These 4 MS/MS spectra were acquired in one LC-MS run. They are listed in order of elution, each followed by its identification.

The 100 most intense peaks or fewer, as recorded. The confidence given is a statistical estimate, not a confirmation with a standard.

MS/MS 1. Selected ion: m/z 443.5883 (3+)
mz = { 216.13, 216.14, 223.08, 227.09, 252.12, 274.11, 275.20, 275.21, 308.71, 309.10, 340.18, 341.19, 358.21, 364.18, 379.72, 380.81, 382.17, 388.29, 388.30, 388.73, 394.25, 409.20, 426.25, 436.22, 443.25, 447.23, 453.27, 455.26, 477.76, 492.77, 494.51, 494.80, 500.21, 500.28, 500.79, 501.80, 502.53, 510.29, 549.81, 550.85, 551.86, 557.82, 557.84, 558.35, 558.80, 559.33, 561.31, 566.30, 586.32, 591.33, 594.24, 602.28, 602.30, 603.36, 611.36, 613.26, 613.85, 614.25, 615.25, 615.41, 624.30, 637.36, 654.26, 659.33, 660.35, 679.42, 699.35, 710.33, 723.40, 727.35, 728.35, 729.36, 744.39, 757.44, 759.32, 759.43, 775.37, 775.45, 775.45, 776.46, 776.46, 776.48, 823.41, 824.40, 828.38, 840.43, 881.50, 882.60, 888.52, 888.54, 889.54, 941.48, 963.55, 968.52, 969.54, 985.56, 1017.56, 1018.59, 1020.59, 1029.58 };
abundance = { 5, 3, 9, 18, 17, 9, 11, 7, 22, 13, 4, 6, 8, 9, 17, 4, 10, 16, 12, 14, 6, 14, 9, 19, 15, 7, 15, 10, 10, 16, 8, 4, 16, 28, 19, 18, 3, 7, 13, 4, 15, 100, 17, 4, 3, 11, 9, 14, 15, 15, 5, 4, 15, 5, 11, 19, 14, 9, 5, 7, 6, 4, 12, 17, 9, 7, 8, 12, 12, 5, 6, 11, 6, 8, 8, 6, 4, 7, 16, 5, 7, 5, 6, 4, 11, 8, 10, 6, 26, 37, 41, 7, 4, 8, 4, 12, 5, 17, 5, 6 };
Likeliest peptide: ITPELC[+57.0215]NIIKK - 99%
Matched intensity: 23%; Cleavages seen: 8 of 10; Source protein: L-lysine 2,3-aminomutase (NEF87_002590, A0ABY6HS13); Observed mass: 1327.743 Da
Ions assigned: 275.21 = y(2), 340.18 = internal PEL, 379.72 = y(6)-NH3(2+), 388.29 = y(3), 500.21 = internal PELC[+57.0215], 500.28 = y(8)-H2O(2+), 557.82 = y(9)(2+), 615.41 = y(5), 775.45 = y(6), 776.46 = y(6)+i, 828.38 = b(7), 888.54 = y(7), 941.48 = b(8), 1017.56 = y(8)

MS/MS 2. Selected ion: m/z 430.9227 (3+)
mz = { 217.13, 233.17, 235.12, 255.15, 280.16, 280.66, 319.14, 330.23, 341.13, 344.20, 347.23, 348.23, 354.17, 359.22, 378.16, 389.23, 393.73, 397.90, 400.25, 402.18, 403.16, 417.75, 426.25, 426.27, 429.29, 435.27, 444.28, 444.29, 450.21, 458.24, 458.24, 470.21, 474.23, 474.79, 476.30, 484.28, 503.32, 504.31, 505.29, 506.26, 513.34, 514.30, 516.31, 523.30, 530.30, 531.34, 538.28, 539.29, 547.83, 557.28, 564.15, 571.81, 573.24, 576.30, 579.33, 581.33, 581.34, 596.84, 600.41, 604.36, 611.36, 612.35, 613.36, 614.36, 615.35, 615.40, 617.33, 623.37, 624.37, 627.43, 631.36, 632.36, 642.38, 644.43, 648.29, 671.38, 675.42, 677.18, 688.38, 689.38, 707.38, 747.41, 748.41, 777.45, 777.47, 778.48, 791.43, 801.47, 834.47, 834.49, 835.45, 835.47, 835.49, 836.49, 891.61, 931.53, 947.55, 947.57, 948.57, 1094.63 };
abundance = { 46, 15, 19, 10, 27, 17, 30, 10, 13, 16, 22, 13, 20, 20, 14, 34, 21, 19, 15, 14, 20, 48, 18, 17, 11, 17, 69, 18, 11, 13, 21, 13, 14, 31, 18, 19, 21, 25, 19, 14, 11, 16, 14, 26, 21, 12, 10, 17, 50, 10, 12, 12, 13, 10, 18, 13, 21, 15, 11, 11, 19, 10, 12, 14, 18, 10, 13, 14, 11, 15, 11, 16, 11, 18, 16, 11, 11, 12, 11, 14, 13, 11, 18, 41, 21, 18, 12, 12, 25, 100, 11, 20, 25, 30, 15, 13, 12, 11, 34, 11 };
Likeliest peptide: VPFIGPVHPSIK - 99%
Matched intensity: 26%; Cleavages seen: 8 of 11; Source protein: ATP-dependent RNA helicase SrmB (NEF87_000481, A0ABY6HL95); Observed mass: 1289.746 Da
Ions assigned: 344.20 = b(3), 347.23 = y(3), 389.23 = y(7)(2+), 417.75 = y(8)(2+), 426.27 = y(4)-H2O, 444.28 = y(4), 514.30 = b(5), 547.83 = y(10)(2+), 581.34 = y(5), 611.36 = b(6), 631.36 = internal PVHPSI, 777.47 = y(7), 834.49 = y(8), 835.49 = y(8)+i, 947.57 = y(9), 1094.63 = y(10)

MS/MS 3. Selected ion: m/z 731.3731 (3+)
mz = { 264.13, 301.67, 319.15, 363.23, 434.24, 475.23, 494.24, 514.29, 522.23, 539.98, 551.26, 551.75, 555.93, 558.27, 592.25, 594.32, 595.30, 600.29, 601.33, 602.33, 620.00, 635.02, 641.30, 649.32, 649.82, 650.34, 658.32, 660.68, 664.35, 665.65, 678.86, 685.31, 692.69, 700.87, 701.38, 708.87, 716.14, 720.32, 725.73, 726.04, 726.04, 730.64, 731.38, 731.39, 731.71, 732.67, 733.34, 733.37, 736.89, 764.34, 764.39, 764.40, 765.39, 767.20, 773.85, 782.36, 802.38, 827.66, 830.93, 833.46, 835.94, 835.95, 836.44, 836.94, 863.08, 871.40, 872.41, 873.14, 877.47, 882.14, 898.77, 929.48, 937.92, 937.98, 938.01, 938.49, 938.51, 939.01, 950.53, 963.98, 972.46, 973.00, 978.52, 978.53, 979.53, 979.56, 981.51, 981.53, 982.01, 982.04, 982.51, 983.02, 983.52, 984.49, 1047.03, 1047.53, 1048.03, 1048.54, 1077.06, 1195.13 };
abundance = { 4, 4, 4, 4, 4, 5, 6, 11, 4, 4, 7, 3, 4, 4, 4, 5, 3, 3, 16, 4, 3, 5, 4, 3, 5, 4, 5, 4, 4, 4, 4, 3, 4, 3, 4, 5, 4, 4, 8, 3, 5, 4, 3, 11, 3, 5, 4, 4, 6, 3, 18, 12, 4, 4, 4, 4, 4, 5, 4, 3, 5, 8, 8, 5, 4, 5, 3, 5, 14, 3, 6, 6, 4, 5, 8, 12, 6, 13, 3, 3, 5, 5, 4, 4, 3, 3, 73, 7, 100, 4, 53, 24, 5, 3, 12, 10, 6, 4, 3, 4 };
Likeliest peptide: VMSGFSLNHQLTIYSPIER - 99%
Matched intensity: 55%; Cleavages seen: 11 of 18; Source protein: Uncharacterized protein (NEF87_004633, A0ABY6HY84); Observed mass: 2191.097 Da
Ions assigned: 494.24 = a(5), 514.29 = y(4), 522.23 = b(5), 551.26 = b(10)(2+), 601.33 = y(5), 602.33 = y(5)+i, 649.82 = b(12)-NH3(2+), 658.32 = b(12)(2+), 678.86 = y(11)(2+), 764.39 = y(6), 765.39 = y(6)+i, 830.93 = b(15)-H2O(2+), 835.95 = y(14)(2+), 877.47 = y(7), 929.48 = y(16)-NH3(2+), 937.98 = y(16)(2+), 973.00 = y(17)-NH3(2+), 978.53 = y(8), 979.53 = y(8)+i, 981.51 = y(17)(2+), 982.01 = y(17)(2+)+i, 982.51 = y(17)(2+)+2i, 983.02 = y(17)(2+)+3i, 1047.03 = y(18)(2+), 1047.53 = y(18)(2+)+i, 1048.03 = y(18)(2+)+2i, 1048.54 = y(18)(2+)+3i

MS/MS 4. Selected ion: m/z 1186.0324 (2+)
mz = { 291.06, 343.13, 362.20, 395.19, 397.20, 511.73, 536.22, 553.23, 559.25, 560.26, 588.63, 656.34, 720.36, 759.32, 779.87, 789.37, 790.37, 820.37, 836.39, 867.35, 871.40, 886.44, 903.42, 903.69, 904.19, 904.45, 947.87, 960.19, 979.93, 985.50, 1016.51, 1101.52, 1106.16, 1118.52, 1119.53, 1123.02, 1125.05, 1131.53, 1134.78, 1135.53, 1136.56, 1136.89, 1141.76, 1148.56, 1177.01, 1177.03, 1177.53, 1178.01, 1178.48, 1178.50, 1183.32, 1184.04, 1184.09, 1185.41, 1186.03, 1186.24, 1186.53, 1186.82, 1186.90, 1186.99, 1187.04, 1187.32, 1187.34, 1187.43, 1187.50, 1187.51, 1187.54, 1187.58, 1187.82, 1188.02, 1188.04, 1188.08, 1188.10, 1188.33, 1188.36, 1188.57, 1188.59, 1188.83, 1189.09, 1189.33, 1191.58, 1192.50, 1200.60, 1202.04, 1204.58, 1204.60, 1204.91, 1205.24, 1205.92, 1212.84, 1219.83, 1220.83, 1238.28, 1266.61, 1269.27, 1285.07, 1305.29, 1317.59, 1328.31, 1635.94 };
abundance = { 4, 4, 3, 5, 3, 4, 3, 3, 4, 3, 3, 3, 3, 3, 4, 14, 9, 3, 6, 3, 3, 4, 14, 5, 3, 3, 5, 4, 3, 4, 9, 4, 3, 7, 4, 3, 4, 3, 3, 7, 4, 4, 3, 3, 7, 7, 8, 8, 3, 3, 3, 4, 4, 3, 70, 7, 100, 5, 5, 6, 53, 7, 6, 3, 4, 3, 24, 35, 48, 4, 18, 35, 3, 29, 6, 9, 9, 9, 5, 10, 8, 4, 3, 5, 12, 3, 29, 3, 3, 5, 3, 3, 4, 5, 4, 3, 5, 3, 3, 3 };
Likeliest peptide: TFFYNFENEYLNDPSDSIR - 99%
Matched intensity: 28%; Cleavages seen: 6 of 18; Source protein: Carboxypeptidase regulatory-like domain-containing protein (NEF87_003374, A0ABY6HX02); Observed mass: 2370.050 Da
Ions assigned: 559.25 = b(4), 560.26 = y(5)-NH3, 656.34 = y(6)-H2O, 789.37 = y(7), 820.37 = b(6), 903.42 = y(8), 979.93 = y(16)-NH3(2+), 1016.51 = y(9), 1177.03 = precursor-H2O(2+), 1177.53 = precursor-H2O(2+)+i, 1186.03 = precursor(2+), 1186.53 = precursor(2+)+i, 1192.50 = b(9)

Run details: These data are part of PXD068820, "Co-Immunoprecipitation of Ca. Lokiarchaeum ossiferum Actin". Organism: Candidatus Lokiarchaeum ossiferum. The sample was digested using trypsin. The experiment used timsTOF HT as its mass spectrometer.